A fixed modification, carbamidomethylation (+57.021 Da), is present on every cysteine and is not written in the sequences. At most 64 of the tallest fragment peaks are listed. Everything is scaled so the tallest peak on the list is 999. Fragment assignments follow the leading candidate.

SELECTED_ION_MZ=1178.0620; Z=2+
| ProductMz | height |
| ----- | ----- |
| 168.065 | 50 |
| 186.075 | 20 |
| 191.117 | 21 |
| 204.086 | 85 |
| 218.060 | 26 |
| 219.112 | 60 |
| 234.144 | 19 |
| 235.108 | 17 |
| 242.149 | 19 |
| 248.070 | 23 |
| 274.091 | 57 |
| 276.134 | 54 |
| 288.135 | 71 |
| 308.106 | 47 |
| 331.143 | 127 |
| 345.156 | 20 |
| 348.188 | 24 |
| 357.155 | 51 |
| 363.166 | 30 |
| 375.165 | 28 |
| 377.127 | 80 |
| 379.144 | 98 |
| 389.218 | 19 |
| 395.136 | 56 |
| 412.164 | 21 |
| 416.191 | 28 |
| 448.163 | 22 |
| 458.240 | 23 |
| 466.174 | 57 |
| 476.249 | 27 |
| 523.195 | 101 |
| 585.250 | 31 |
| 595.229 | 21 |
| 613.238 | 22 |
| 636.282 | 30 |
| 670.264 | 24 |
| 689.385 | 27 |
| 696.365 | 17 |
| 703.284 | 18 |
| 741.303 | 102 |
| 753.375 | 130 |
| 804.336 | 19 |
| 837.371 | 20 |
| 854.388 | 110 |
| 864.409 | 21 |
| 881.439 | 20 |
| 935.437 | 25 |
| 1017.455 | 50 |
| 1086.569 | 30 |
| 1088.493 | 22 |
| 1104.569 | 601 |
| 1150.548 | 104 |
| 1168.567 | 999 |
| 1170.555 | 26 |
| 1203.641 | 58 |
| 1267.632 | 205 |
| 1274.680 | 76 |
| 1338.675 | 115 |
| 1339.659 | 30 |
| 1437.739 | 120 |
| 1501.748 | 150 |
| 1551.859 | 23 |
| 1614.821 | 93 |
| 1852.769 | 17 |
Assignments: 234.144 = y2 +SK | 696.365 = y6 | 753.375 = y7 +G | 881.439 = y8 +Q | 1168.567 = y10 +PW(kyn) | 1267.632 = y11 +V | 1338.675 = y12 +A | 1501.748 = y13 +Y | 1614.821 = y14 +I | 219.112 = b2 +AF | 379.144 = b3 +C | 466.174 = b4 +S | 613.238 = b5 +F | 741.303 = b6 +Q | 854.388 = b7 +I | 1017.455 = b8 +Y | 1088.493 = b9 +A | 689.385 = y7-CH4SO | 864.409 = y8-NH3 | 1104.569 = y10-CH4SO | 1150.548 = y10-H2O | 1203.641 = y11-CH4SO | 1274.680 = y12-CH4SO | 1437.739 = y13-CH4SO | 448.163 = b4-H2O | 595.229 = b5-H2O | 837.371 = b7-NH3 | 191.117 = a2 | 585.250 = a5 | 235.108 = int(SF) | 242.149 = int(QI) | 248.070 = int(CS) | 276.134 = int(FQ) | 288.135 = int(PW(kyn)) | 308.106 = int(FC) | 345.156 = int(SFQ-H2O) | 363.166 = int(SFQ) | 377.127 = int(FCS-H2O) | 389.218 = int(FQI) | 395.136 = int(FCS) | 416.191 = int(PW(kyn)Q) | 458.240 = int(AVPW(kyn)) | 476.249 = int(SFQI) | 523.195 = int(CSFQ)
First choice: AFCSFQIYAVPW(kyn)QGTM(ox)TLSK
ID confidence: highly likely, 90%
Elemental formula: C107H159N25O31S2; Mass error: +0.8 ppm; Share of listed intensity explained: 85%; Bond coverage: 13 of 19; Organism: Homo sapiens

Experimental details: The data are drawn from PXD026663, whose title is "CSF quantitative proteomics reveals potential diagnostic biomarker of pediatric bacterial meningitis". Sample from Homo sapiens. Cleavage enzyme: trypsin. Instrument | Q Exactive. Charge deconvolution was applied to those fragments whose charge was readable.